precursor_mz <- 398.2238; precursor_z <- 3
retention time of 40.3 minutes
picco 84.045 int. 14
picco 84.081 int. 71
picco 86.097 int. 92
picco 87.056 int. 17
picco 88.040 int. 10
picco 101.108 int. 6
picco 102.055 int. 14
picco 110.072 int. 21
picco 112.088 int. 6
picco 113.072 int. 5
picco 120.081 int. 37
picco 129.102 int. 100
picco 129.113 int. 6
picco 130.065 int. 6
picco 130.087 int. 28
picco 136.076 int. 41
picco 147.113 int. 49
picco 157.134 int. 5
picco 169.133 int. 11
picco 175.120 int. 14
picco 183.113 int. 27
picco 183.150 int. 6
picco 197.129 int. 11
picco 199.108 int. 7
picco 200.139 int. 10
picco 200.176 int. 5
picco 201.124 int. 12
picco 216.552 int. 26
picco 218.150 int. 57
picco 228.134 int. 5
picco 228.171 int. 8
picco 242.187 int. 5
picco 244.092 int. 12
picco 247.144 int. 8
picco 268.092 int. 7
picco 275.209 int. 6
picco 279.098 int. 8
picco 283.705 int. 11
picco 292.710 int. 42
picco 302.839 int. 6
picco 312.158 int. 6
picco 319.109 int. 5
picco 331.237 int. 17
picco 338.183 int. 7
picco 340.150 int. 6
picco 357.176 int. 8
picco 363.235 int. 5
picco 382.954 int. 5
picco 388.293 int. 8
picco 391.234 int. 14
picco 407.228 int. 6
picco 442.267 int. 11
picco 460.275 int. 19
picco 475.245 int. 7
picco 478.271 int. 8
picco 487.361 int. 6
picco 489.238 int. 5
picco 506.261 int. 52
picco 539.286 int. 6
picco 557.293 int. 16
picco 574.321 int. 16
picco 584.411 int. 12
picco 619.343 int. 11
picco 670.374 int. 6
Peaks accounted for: y_1 +K 147.113 | y_2 +A 218.150 | y_3 +I 331.237 | y_4 +E 460.275 | y_5 +N 574.321 | b_2 +KV 228.171 | b_3 +Y 391.234 | b_4 +D 506.261 | b_5 +L 619.343 | y_1-18 129.102 | y_1-17 130.087 | y_2-18 200.139 | y_2-17 201.124 | y_4-18 442.267 | y_5-17 557.293 | y_6-17 670.374 | b_4-17 489.238 | a_1 101.108 | a_2 200.176 | a_3 363.235 | internal LN 228.134 | internal NE 244.092 | internal YD 279.098 | internal LNE 357.176 | imm(E-18) 84.045 | imm(K-17) 84.081 | imm(L/I) 86.097 | imm(N) 87.056 | imm(D) 88.040 | imm(E) 102.055 | imm(Y) 136.076
Ranking:
1. KVYDLNEIAK, very high, 99%
Modifications: none; Error: -0.3 ppm; Intensity explained: 67%; Cleavages seen: 8 of 9; Residues whose order the peaks leave open: K1-V2

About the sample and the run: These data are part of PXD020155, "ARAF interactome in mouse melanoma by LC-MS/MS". Sample origin: Mus musculus. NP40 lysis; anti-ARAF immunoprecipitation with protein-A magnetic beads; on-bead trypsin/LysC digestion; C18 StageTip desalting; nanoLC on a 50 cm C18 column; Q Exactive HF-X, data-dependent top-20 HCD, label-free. Experimental condition: strain: NRAS-mutated mouse melanoma cells; material: cultured melanoma cells; medium: HAM F-12 with 10% fetal bovine serum; extract: anti-ARAF immunoprecipitation, on-bead tryptic digest. The digestion used trypsin. MS instrument: Q Exactive HF-X | fragmentation: HCD.